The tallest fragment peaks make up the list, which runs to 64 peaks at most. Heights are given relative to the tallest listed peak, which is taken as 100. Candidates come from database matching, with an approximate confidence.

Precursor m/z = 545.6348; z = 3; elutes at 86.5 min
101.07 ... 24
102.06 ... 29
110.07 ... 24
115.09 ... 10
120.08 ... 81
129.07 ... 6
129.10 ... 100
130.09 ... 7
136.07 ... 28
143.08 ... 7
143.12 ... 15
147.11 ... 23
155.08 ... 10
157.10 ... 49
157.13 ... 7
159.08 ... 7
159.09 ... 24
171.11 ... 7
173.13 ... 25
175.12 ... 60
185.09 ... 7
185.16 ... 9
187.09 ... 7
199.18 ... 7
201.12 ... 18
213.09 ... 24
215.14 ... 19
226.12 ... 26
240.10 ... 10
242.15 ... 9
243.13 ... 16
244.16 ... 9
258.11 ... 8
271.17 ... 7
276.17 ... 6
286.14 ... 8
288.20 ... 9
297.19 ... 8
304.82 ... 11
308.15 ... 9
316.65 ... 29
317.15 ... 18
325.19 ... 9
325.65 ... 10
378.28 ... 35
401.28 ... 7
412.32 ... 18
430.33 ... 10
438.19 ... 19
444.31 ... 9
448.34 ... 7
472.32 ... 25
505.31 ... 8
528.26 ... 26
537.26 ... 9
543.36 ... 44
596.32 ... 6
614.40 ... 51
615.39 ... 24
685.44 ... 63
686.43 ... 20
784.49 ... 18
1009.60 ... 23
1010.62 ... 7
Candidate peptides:
  [+43.0058]-LEQPDPGAVAAAAILR: confident, 99%
Modified residues: carbamylation on the N-terminus
Molecular formula: C71H119N21O23
Calculated mass: 1633.8788 Da
Mass error: +2.3 ppm
Share of listed intensity explained: 47%
Protein's organism: Homo sapiens
Precursor neutral mass: 1633.883 Da
Peak annotations:
| m/z | ion |
|---|---|
| 175.12 | y1 |
| 288.20 | y2 |
| 401.28 | y3 |
| 472.32 | y4 |
| 543.36 | y5 |
| 614.40 | y6 |
| 685.44 | y7 |
| 784.49 | y8 |
| 1009.60 | y11 |
| 505.31 | y11^2 |
| 157.10 | b1 |
| 286.14 | b2 |
| 271.17 | y2-NH3 |
| 129.10 | a1 |
| 226.12 | int(PGA) |
| 242.15 | int(AVA) |
| 325.19 | int(PGAV) |
| 438.19 | int(QPDP) |
| 537.26 | int(PDPGAV) |
| 101.07 | imm. Q |
| 102.06 | imm. E |

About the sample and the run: The sample was taken from Homo sapiens. The sample: material: liver tissue; method: LC-MS/MS, Q Exactive HF. Protease used: trypsin. Fragmentation mode: HCD.